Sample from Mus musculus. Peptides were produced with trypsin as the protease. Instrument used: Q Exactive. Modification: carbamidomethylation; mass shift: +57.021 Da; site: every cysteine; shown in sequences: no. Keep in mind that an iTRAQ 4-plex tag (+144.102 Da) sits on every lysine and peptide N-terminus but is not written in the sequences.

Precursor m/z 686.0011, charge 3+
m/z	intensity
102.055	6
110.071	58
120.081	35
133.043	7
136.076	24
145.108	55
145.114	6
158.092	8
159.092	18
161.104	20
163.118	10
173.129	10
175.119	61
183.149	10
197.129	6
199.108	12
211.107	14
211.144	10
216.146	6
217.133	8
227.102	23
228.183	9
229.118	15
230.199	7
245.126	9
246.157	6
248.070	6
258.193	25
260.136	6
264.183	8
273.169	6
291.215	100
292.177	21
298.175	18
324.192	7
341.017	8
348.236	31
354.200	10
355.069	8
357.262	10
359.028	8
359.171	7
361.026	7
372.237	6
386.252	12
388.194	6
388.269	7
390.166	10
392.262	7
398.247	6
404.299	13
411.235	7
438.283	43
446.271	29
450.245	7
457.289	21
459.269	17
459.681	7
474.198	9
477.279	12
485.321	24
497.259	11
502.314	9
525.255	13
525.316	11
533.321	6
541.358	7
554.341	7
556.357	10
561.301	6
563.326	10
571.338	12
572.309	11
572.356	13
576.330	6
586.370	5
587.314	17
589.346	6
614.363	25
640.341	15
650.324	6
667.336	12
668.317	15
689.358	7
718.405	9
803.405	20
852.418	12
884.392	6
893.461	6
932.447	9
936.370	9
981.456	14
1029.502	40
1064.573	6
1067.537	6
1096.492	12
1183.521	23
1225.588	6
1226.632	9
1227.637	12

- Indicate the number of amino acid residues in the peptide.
  It has 16 residues.

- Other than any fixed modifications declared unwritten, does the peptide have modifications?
  None to report.

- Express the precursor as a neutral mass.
  2054.981 Da, the result of (m/z minus 1.00728) times 3.

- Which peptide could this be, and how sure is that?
  FPLSFHSDEYQDALSR (prob. 0.99)

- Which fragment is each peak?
  175.119 y1; 110.071 imm. H; 145.108 whole tag; 120.081 imm. F; 446.271 y4; 136.076 imm. Y; 1183.521 y10; 292.177 b1; 298.175 internal-PLS; 981.456 y8; 852.418 y7; 571.338 b4-H2O; 1096.492 y9; 718.405 b5-H2O; 502.314 b3; 245.126 y2-NH3; 158.092 y1-NH3; 264.183 a1; 689.358 y6; 589.346 b4; 102.055 imm. E; 561.301 y5

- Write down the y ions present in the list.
  y1, y4, y5, y6, y7, y8, y9 and y10.

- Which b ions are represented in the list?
  b1, b3 and b4.

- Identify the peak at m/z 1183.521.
  m/z 1183.521 is labelled y10, which refers to the last 10 residues (SDEYQDALSR), charge 1+.

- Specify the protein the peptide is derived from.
  N-acetylgalactosamine-6-sulfatase (Galns, Q571E4), residues 450 to 465.